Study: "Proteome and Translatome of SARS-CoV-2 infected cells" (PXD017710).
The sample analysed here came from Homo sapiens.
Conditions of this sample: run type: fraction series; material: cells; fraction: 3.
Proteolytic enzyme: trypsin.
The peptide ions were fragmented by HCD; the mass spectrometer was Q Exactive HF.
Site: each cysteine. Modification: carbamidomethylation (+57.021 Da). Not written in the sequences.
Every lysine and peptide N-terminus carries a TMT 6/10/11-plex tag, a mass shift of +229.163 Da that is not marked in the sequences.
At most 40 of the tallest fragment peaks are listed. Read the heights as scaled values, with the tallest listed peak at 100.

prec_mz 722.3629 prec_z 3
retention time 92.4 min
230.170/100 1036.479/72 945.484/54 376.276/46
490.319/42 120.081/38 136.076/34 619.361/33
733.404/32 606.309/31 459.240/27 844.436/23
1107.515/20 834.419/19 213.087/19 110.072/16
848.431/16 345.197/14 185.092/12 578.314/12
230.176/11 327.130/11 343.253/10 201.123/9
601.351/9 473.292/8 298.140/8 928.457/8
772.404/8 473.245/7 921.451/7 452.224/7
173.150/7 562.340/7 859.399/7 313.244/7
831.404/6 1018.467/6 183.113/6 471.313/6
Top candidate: DGGFDLSDALPDNENK
Confidence: confident
Chemical formula: C87[13C]8H147N21[15N]2O34
Calculated monoisotopic mass: 2164.0690 Da
Error: -1.0 ppm
Taxon: Homo sapiens
Fragment ions: 120.081 -> imm. F, 183.113 -> int(LS-H2O), 185.092 -> int(PD-CO), 201.123 -> int(LS), 213.087 -> int(PD), 230.170 -> tag ion, 327.130 -> int(PDN), 345.197 -> b1, 376.276 -> y1, 459.240 -> b3, 473.245 -> y6++, 473.292 -> y2-NH3, 490.319 -> y2, 578.314 -> a4, 601.351 -> y3-H2O, 606.309 -> b4, 619.361 -> y3, 733.404 -> y4, 831.404 -> y5-NH3, 834.419 -> b6, 848.431 -> y5, 921.451 -> b7, 928.457 -> y6-NH3, 945.484 -> y6, 1018.467 -> b8-H2O, 1036.479 -> b8, 1107.515 -> b9